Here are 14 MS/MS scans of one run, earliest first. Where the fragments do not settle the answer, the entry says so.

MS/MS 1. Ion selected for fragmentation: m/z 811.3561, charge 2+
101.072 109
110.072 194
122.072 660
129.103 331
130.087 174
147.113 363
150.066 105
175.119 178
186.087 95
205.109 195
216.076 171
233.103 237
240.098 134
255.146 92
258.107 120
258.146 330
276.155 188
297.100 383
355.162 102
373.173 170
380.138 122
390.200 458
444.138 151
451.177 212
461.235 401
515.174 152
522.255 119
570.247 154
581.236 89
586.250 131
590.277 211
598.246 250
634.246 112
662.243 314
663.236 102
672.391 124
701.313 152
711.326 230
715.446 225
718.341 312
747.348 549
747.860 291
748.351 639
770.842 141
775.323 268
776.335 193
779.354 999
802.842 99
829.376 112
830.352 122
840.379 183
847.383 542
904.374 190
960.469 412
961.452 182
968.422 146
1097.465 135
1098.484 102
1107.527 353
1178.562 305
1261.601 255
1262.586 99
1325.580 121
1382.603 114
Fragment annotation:
* 147.11 = y1+
* 276.16 = y2+
* 390.20 = y3+
* 461.24 = y4+
* 590.28 = y5+
* 718.34 = y6+
* 847.38 = y7+
* 960.47 = y8+
* 1107.53 = y9+
* 1178.56 = y10+
* 1325.58 = y11+
* 297.10 = b2+
* 444.14 = b3+
* 515.17 = b4+
* 662.24 = b5+
* 775.32 = b6+
* 904.37 = b7+
* 581.24 = b9++
* 129.10 = y1-H2O+
* 130.09 = y1-NH3+
* 258.15 = y2-H2O+
* 373.17 = y3-NH3+
* 701.31 = y6-NH3+
* 829.38 = y7-H2O+
* 830.35 = y7-NH3+
* 1261.60 = y11-CH4SO+
* 380.14 = b3-CH4SO+
* 451.18 = b4-CH4SO+
* 598.25 = b5-CH4SO+
* 711.33 = b6-CH4SO+
* 1097.47 = b9-CH4SO+
* 634.25 = a5+
* 779.35 = precursor-CH4SO++
* 802.84 = precursor-NH3++
* 186.09 = internal-AN
* 240.10 = internal-EQ-H2O
* 258.11 = internal-EQ
* 101.07 = immonium Q
* 110.07 = immonium H
Matches:
- (fo)-HMM(ox)AFIEQEANEK (85%)
Monoisotopic mass: 1620.6912 Da
Precursor mass error: +4.0 ppm
Bonds covered: 11 of 12
Neutral mass: 1620.698 Da

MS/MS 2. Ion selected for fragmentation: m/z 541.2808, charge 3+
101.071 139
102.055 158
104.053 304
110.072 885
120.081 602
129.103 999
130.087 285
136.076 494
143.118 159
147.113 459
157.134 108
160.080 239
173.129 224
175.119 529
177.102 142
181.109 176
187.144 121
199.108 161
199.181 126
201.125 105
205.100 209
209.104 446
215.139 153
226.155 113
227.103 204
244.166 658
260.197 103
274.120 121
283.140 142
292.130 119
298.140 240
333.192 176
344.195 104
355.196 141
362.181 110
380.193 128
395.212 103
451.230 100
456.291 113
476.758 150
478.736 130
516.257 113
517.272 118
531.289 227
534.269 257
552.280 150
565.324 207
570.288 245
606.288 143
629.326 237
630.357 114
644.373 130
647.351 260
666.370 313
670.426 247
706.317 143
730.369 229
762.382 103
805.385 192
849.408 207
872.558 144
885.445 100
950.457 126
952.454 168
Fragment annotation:
* 175.12 = y1+
* 629.33 = y5+
* 730.37 = y6+
* 478.74 = y8++
* 380.19 = b3+
* 451.23 = b4+
* 552.28 = b5+
* 565.32 = y5-CH4SO+
* 666.37 = y6-CH4SO+
* 362.18 = b3-H2O+
* 534.27 = b5-H2O+
* 647.35 = b6-H2O+
* 102.06 = a1+
* 215.14 = a2+
* 104.05 = immonium M
* 110.07 = immonium H
Matches:
- EIHATIPETGLM(ox)HR with an M+1 precursor (99%)
Monoisotopic mass: 1619.8090 Da
Bonds covered: 7 of 13
Neutral mass: 1620.821 Da (M+1 peak)

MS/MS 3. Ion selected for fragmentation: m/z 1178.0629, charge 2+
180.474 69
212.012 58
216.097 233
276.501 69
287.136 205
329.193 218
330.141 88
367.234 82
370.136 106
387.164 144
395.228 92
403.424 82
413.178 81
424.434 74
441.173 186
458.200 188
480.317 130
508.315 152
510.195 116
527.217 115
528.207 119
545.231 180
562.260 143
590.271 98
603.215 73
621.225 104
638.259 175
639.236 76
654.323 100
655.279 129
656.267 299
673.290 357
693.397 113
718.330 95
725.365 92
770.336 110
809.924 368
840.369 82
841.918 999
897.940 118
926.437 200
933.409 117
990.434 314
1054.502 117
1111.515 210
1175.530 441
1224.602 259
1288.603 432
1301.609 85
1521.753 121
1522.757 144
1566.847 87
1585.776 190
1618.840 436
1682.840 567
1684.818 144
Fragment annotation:
* 329.19 = y3+
* 590.27 = y5+
* 718.33 = y6+
* 933.41 = y9+
* 990.43 = y10+
* 1175.53 = y12+
* 1288.60 = y13+
* 1585.78 = y16+
* 1682.84 = y17+
* 841.92 = y17++
* 216.10 = b2+
* 287.14 = b3+
* 545.23 = b6+
* 673.29 = b7+
* 770.34 = b8+
* 725.37 = y7-CH4SO+
* 926.44 = y10-CH4SO+
* 1054.50 = y11-CH4SO+
* 1224.60 = y13-CH4SO+
* 809.92 = y17-CH4SO++
* 413.18 = b5-H2O+
* 527.22 = b6-H2O+
* 528.21 = b6-NH3+
* 655.28 = b7-H2O+
* 656.27 = b7-NH3+
* 330.14 = internal-ASGN
* 387.16 = internal-SGNQ
* 395.23 = internal-PPSI
* 508.32 = internal-PPSIL
Matches:
- SQASGNQPPSILGQGGSAQNM(ox)GPR (99%)
Monoisotopic mass: 2354.1033 Da
Precursor mass error: +3.4 ppm
Bonds covered: 12 of 23
Neutral mass: 2354.111 Da

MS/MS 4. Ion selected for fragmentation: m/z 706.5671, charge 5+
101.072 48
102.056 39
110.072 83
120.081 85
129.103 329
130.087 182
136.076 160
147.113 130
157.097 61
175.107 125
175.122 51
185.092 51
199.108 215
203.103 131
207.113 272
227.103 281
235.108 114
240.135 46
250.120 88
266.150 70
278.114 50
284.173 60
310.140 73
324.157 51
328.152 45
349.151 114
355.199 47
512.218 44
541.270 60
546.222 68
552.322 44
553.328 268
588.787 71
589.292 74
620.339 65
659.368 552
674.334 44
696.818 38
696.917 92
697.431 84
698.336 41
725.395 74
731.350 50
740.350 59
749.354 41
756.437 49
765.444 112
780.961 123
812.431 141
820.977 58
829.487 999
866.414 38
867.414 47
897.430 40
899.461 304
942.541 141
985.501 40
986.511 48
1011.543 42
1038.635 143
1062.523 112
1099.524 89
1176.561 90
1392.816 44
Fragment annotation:
* 147.11 = y1+
* 1038.64 = y9+
* 1392.82 = y12+
* 696.92 = y12++
* 780.96 = y14++
* 829.49 = y15++
* 553.33 = y15+++
* 942.54 = y17++
* 203.10 = b2+
* 1099.52 = b10+
* 749.35 = b14++
* 129.10 = y1-H2O+
* 130.09 = y1-NH3+
* 820.98 = y15-NH3++
* 185.09 = b2-H2O+
* 541.27 = b10-H2O++
* 740.35 = b14-H2O++
* 175.11 = a2+
* 266.15 = internal-PPA
* 310.14 = internal-TPE-H2O
* 324.16 = internal-PPE
* 328.15 = internal-TPE
* 355.20 = internal-EKP
* 546.22 = internal-PETAM(ox)
* 620.34 = internal-PPAPEK
* 101.07 = immonium Q
* 102.06 = immonium E
Matches:
- TTSEKPPEQTPETAM(ox)PEPPAPEKPSLLRPVEK with an M+1 precursor (90%)
Monoisotopic mass: 3526.7865 Da
Bonds covered: 9 of 31
Neutral mass: 3527.799 Da (M+1 peak)

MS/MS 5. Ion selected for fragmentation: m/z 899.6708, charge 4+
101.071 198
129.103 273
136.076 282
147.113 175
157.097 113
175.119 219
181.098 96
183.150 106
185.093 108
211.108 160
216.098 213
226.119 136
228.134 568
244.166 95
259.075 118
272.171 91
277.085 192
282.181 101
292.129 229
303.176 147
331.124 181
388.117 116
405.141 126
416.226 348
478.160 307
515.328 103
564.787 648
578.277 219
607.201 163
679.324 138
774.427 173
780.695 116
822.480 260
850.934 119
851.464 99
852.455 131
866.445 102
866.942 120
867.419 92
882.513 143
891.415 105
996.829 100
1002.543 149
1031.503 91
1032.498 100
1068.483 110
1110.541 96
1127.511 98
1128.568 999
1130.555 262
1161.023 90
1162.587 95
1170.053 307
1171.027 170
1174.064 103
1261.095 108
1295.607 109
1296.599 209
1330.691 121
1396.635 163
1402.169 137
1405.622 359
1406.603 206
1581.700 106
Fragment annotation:
* 147.11 = y1+
* 1031.50 = y11+
* 1128.57 = y12+
* 564.79 = y12++
* 1174.06 = y24++
* 1261.10 = y26++
* 1296.60 = y27++
* 331.12 = b3+
* 478.16 = b4+
* 607.20 = b5+
* 129.10 = y1-H2O+
* 1110.54 = y12-H2O+
* 1295.61 = b13-CH4SO+
* 282.18 = internal-PLA
* 405.14 = internal-QM(ox)E
* 101.07 = immonium Q
* 1032.50 = y11+ isotope
Matches:
- SDQM(ox)EPSPLASSLSDTNKDSTGSLPGSGSTHGTSLK with an M+3 precursor (80%)
- SDQM(ox)EPSPLASSLSDTN(deam)KDSTGSLPGSGSTHGTSLK with an M+2 precursor (10%)
A deamidated peptide is hard to tell from a heavier isotope of the unmodified one.
Neutral mass: 3594.654 Da (M+3 peak)

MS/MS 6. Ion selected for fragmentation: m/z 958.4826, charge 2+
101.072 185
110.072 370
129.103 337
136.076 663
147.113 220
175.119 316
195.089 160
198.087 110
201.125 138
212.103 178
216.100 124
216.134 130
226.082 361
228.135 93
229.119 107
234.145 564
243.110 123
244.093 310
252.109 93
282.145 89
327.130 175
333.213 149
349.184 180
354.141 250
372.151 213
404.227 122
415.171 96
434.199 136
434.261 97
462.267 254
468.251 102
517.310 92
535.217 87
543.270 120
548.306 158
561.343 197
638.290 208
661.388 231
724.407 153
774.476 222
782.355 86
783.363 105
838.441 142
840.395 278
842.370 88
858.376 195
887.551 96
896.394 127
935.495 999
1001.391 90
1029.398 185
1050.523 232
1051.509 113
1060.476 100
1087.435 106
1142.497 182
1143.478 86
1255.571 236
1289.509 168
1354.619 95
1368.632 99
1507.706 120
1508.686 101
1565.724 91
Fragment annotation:
* 147.11 = y1+
* 234.15 = y2+
* 333.21 = y3+
* 434.26 = y4+
* 548.31 = y5+
* 661.39 = y6+
* 774.48 = y7+
* 887.55 = y8+
* 244.09 = b3+
* 372.15 = b4+
* 535.22 = b5+
* 1029.40 = b9+
* 1255.57 = b11+
* 129.10 = y1-H2O+
* 216.13 = y2-H2O+
* 226.08 = b3-H2O+
* 354.14 = b4-H2O+
* 1565.72 = b14-H2O+
* 216.10 = a3+
* 201.13 = internal-TV
* 228.14 = internal-LN
* 243.11 = internal-QN
* 252.11 = internal-NH
* 101.07 = immonium Q
* 110.07 = immonium H
* 136.08 = immonium Y
Matches:
- (fo)-GGTQYDQNHIILNTVSK (90%)
Monoisotopic mass: 1914.9436 Da
Precursor mass error: +3.7 ppm
Bonds covered: 11 of 16
Neutral mass: 1914.951 Da

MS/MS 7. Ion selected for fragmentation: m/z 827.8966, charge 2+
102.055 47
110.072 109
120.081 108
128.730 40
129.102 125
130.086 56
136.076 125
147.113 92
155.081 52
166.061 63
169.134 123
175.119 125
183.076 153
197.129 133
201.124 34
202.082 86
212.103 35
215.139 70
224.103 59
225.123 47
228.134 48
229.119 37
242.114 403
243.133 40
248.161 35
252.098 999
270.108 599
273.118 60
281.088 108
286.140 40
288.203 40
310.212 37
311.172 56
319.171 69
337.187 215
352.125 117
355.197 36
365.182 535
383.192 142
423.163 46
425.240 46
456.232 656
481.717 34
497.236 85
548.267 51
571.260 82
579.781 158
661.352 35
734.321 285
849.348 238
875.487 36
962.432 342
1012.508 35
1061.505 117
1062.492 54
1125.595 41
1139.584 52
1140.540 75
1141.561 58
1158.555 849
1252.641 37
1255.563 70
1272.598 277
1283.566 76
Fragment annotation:
* 175.12 = y1+
* 319.17 = y3+
* 456.23 = y4+
* 571.26 = y5+
* 734.32 = y6+
* 849.35 = y7+
* 962.43 = y8+
* 481.72 = y8++
* 1061.51 = y9+
* 1158.56 = y10+
* 579.78 = y10++
* 1272.60 = y11+
* 183.08 = b2+
* 270.11 = b3+
* 383.19 = b4+
* 497.24 = b5+
* 1140.54 = y10-H2O+
* 1255.56 = y11-NH3+
* 252.10 = b3-H2O+
* 365.18 = b4-H2O+
* 155.08 = a2+
* 242.11 = a3+
* 355.20 = a4+
* 169.13 = internal-PV-CO
* 197.13 = internal-PV
* 201.12 = internal-SL
* 212.10 = internal-NP
* 228.13 = internal-LN
* 229.12 = internal-LD
* 310.21 = internal-PVL
* 311.17 = internal-NPV
* 425.24 = internal-PVLD
* 110.07 = immonium H
* 136.08 = immonium Y
Matches:
- (fo)-GPSLNPVLDYDHGSR (90%)
Monoisotopic mass: 1653.7747 Da
Precursor mass error: +2.4 ppm
Bonds covered: 12 of 14
Neutral mass: 1653.779 Da

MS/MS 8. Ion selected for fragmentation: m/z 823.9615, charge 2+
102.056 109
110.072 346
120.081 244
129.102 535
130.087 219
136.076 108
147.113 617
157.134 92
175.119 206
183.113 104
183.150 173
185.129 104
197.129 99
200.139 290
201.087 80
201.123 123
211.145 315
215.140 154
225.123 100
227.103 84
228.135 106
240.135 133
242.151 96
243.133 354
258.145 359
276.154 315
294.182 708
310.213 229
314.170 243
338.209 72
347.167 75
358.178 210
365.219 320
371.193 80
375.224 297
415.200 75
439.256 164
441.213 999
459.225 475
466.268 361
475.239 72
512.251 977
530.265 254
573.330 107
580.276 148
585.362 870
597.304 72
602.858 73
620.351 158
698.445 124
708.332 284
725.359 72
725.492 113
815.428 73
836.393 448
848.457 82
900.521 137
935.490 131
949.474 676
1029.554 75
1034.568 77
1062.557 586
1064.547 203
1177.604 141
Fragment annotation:
* 147.11 = y1+
* 276.15 = y2+
* 375.22 = y3+
* 585.36 = y5+
* 698.45 = y6+
* 602.86 = y10++
* 243.13 = b2+
* 314.17 = b3+
* 580.28 = b5+
* 708.33 = b6+
* 836.39 = b7+
* 949.47 = b8+
* 475.24 = b8++
* 1062.56 = b9+
* 129.10 = y1-H2O+
* 130.09 = y1-NH3+
* 258.15 = y2-H2O+
* 225.12 = b2-H2O+
* 102.06 = a1+
* 215.14 = a2+
* 1034.57 = a9+
* 157.13 = internal-LA-CO
* 183.15 = internal-IP-CO
* 185.13 = internal-LA
* 201.09 = internal-AE
* 211.15 = internal-IP
* 242.15 = internal-QL
* 310.21 = internal-PLV
* 439.26 = internal-PLVE
* 110.07 = immonium H
Matches:
- (fo)-TLAEHQQLIPLVEK (80%)
- T(fo)LAEHQQLIPLVEK (5%)
Same sequence; the site is what is uncertain.
Neutral mass: 1645.908 Da

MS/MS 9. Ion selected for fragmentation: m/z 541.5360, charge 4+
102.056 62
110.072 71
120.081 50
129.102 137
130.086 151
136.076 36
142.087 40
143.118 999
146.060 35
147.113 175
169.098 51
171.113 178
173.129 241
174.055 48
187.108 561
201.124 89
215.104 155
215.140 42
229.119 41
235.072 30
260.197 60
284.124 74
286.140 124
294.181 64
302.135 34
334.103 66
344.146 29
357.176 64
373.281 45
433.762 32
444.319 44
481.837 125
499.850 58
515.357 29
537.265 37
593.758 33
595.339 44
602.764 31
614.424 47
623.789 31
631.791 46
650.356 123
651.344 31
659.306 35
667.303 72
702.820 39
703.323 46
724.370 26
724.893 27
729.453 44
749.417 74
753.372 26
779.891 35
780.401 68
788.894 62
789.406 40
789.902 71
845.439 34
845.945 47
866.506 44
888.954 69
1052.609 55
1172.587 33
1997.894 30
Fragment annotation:
* 147.11 = y1+
* 260.20 = y2+
* 373.28 = y3+
* 444.32 = y4+
* 515.36 = y5+
* 614.42 = y6+
* 729.45 = y7+
* 866.51 = y8+
* 433.76 = y8++
* 1052.61 = y10+
* 595.34 = y11++
* 845.44 = y15++
* 888.95 = y16++
* 171.11 = b2+
* 286.14 = b3+
* 129.10 = y1-H2O+
* 130.09 = y1-NH3+
* 651.34 = y12-NH3++
* 779.89 = y14-H2O++
* 143.12 = a2+
* 169.10 = internal-VS-H2O
* 173.13 = internal-SL-CO
* 187.11 = internal-VS
* 201.12 = internal-SL
* 215.10 = internal-DV
* 229.12 = internal-ID
* 284.12 = internal-DVS-H2O
* 302.14 = internal-DVS
* 357.18 = internal-DVAA
* 102.06 = immonium E
* 110.07 = immonium H
* 845.95 = y15++ isotope
Matches:
- GIDVSLEEEHSVHDVAALLK with an M+2 precursor (99%)
Monoisotopic mass: 2160.1063 Da
Bonds covered: 14 of 19
Neutral mass: 2162.115 Da (M+2 peak)

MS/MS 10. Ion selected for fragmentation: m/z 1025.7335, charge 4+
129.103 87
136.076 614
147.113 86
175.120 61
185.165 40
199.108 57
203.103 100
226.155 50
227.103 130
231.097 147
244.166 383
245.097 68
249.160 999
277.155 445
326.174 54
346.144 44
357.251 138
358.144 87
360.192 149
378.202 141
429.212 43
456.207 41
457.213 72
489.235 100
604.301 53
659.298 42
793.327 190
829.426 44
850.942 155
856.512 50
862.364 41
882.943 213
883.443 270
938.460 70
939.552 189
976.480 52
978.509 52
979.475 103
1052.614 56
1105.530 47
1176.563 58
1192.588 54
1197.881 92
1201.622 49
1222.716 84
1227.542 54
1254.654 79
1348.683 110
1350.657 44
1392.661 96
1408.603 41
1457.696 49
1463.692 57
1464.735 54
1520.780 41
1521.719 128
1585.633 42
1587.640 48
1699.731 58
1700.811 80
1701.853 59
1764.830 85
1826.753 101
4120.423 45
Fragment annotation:
* 147.11 = y1+
* 244.17 = y2+
* 357.25 = y3+
* 856.51 = y7+
* 1201.62 = y10+
* 1348.68 = y11+
* 1520.78 = y13+
* 882.94 = y15++
* 277.16 = b2+
* 378.20 = b3+
* 604.30 = b5+
* 129.10 = y1-H2O+
* 226.16 = y2-H2O+
* 850.94 = y15-CH4SO++
* 938.46 = y16-NH3++
* 360.19 = b3-H2O+
* 489.24 = b4-H2O+
* 249.16 = a2+
* 199.11 = internal-EP-CO
* 203.10 = internal-TE-CO
* 227.10 = internal-EP
* 231.10 = internal-TE
* 245.10 = internal-PM(ox)
* 346.14 = internal-PM(ox)T
* 358.14 = internal-PEM
* 457.21 = internal-PEMV
* 136.08 = immonium Y
* 883.44 = y15++ isotope
Matches:
- YITEPEMVFEEHEVNEDIQPM(ox)TAFESEKEIELPK with an M+3 precursor (80%)
- YITEPEMVFEEHEVN(deam)EDIQPM(ox)TAFESEKEIELPK with an M+2 precursor (5%)
A deamidated peptide is hard to tell from a heavier isotope of the unmodified one.
Neutral mass: 4098.905 Da (M+3 peak)

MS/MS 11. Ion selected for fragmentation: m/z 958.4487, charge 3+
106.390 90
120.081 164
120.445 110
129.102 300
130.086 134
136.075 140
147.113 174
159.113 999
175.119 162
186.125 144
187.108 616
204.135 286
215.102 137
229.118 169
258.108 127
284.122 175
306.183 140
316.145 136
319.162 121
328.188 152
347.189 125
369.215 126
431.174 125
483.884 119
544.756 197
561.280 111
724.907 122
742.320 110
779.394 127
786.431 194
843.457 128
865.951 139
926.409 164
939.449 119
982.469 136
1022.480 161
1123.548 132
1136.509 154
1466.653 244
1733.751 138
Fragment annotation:
* 147.11 = y1+
* 204.14 = y2+
* 319.16 = y3+
* 561.28 = y5+
* 786.43 = y7+
* 843.46 = y8+
* 1466.65 = y13+
* 1136.51 = y20++
* 187.11 = b2+
* 129.10 = y1-H2O+
* 130.09 = y1-NH3+
* 186.13 = y2-H2O+
* 431.17 = y4-NH3+
* 159.11 = a2+
* 215.10 = internal-VD
* 229.12 = internal-LD
* 136.08 = immonium Y
Matches:
- SVVDSLDIESM(ox)TIEDEYSGPKLEDGK with an M+1 precursor (90%)
Monoisotopic mass: 2871.3219 Da
Bonds covered: 9 of 25
Neutral mass: 2872.324 Da (M+1 peak)

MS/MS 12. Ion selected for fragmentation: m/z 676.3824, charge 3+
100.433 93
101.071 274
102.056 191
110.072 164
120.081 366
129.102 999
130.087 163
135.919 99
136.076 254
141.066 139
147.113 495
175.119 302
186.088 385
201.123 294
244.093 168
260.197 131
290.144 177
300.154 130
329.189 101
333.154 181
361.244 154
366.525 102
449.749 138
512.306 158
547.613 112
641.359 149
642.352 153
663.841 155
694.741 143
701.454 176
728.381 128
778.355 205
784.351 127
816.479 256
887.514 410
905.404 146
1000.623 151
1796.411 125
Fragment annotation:
* 147.11 = y1+
* 260.20 = y2+
* 361.24 = y3+
* 701.45 = y6+
* 816.48 = y7+
* 887.51 = y8+
* 512.31 = b4+
* 641.36 = b5+
* 449.75 = b7++
* 663.84 = b11++
* 129.10 = y1-H2O+
* 130.09 = y1-NH3+
* 300.15 = internal-LAD
* 101.07 = immonium Q
* 102.06 = immonium E
Matches:
- (fo)-LLKEEKEELADQVLTLK (90%)
Monoisotopic mass: 2026.1198 Da
Precursor mass error: +2.8 ppm
Bonds covered: 9 of 16
Neutral mass: 2026.125 Da

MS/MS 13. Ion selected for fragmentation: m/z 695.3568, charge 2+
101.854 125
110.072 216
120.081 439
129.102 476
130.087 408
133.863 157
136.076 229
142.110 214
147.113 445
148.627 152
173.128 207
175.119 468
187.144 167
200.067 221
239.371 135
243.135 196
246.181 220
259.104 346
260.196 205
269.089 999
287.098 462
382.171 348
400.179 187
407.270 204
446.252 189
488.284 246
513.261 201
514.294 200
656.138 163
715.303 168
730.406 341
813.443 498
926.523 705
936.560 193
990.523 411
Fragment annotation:
* 175.12 = y1+
* 488.28 = y4+
* 730.41 = y6+
* 990.52 = y8+
* 200.07 = b2+
* 287.10 = b3+
* 400.18 = b4+
* 513.26 = b5+
* 813.44 = y7-CH4SO+
* 926.52 = y8-CH4SO+
* 269.09 = b3-H2O+
* 382.17 = b4-H2O+
* 259.10 = a3+
* 243.14 = internal-LE
Matches:
- (fo)-GNSIIM(ox)LEALER (90%)
Monoisotopic mass: 1388.6970 Da
Precursor mass error: +1.5 ppm
Bonds covered: 7 of 11
Neutral mass: 1388.699 Da

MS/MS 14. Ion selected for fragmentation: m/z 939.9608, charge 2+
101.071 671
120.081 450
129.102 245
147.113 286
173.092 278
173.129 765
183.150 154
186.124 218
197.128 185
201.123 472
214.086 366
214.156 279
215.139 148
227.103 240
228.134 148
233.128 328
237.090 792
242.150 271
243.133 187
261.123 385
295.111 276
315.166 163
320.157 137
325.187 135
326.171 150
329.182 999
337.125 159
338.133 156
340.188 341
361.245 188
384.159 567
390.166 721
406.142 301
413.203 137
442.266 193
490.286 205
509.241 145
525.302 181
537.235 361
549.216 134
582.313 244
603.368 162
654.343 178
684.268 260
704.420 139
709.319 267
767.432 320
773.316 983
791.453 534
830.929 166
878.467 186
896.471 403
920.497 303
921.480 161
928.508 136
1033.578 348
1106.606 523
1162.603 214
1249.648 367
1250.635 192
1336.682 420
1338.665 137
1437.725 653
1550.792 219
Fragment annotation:
* 237.09 = y2+
* 384.16 = y3+
* 773.32 = y6+
* 1338.67 = y11+
* 186.12 = b2+
* 315.17 = b3+
* 654.34 = b6+
* 767.43 = b7+
* 896.47 = b8+
* 1106.61 = b10+
* 173.09 = y2-CH4SO+
* 709.32 = y6-CH4SO+
* 878.47 = b8-H2O+
* 340.19 = internal-PEL
* 390.17 = internal-PYE
* 537.24 = internal-PYEF
* 582.31 = internal-PELLE
* 684.27 = internal-PYEFM(ox)
* 120.08 = immonium F
Matches:
- GKEPELLEPIPYEFM(ox)A (99%)
Monoisotopic mass: 1877.9121 Da
Precursor mass error: -2.7 ppm
Bonds covered: 9 of 15
Neutral mass: 1877.907 Da

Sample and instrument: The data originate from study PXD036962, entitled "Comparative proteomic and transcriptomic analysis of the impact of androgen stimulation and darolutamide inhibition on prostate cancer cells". The sample originates from Homo sapiens. The proteins underwent trypsin digestion. Mass spectrometer: Q Exactive Plus. Fragmentation method: HCD.